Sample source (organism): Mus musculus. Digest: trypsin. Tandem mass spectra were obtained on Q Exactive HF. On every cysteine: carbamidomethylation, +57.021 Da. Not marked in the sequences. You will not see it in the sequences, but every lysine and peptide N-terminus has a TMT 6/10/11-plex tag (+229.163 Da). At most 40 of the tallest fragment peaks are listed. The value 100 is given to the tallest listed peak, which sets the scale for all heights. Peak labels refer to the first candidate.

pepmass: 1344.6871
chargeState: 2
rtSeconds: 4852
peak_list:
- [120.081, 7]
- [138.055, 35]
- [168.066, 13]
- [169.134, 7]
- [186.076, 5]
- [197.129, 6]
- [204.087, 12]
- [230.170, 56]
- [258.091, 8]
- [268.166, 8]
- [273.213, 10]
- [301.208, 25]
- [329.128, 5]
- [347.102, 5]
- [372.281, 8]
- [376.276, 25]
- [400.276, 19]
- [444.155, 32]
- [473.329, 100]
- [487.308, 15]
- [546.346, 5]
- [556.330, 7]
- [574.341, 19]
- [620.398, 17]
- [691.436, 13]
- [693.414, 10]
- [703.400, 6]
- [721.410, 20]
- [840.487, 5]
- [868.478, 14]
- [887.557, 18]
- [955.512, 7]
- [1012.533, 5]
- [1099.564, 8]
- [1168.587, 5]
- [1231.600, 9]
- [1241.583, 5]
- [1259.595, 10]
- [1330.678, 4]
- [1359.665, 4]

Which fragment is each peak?
376.276,y1 +K
473.329,y2 +P
620.398,y3 +F
691.436,y4 +A
887.557,y6 +PV
301.208,b1 +A
400.276,b2 +V
487.308,b3 +S
574.341,b4 +S
721.410,b5 +F
868.478,b6 +F
955.512,b7 +S
1012.533,b8 +G
1099.564,b9 +S
1259.595,b10 +C
556.330,b4-H2O
703.400,b5-H2O
1241.583,b10-H2O
273.213,a1
372.281,a2
546.346,a4
693.414,a5
840.487,a6
1231.600,a10
169.134,internal VP-CO
197.129,internal VP
258.091,internal PC
268.166,internal PVA
329.128,internal PCA
347.102,internal CAD
444.155,internal PCAD
120.081,imm. F
230.170,whole tag

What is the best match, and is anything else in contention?
AVSSFFSGSCVPCADPVAFPK (very high, 99%)